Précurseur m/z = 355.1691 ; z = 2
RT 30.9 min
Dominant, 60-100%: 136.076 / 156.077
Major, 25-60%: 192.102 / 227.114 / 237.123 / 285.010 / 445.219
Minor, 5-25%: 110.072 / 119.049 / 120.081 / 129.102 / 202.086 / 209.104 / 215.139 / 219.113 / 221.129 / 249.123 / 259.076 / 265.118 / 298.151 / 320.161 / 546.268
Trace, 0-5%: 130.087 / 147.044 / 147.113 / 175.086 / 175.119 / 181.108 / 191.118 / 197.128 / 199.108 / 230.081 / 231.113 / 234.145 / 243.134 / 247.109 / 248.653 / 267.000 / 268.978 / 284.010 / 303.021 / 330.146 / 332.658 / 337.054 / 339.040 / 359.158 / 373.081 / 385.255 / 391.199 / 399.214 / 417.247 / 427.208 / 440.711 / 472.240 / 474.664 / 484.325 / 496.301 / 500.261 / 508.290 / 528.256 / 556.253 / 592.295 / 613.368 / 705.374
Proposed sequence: YTFAAH
Chance of being right: 99%
Could also be: nothing close
Molecular formula: C34H44N8O9
Calculated monoisotopic mass: 708.3231 Da
Error: +0.7 ppm
Protein: Transmembrane emp24 domain-containing protein 2 (TMED2, Q15363)
Protein's organism: Homo sapiens
Residues the ladder does not order: none
Peaks accounted for: y1 (156.077), y2 (227.114), y3 (298.151), y4 (445.219), y5 (546.268), b2 (265.118), y2-H2O (209.104), y4-H2O (427.208), y5-H2O (528.256), b2-H2O (247.109), a2 (237.123), internal FA-CO (191.118), internal FA (219.113), internal TF-CO (221.129), internal TF-H2O (231.113), internal TF (249.123), internal TFA (320.161), internal TFAA (391.199), immonium H (110.072), immonium F (120.081), immonium Y (136.076)

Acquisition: Sample from Homo sapiens. Fragmentation method: HCD.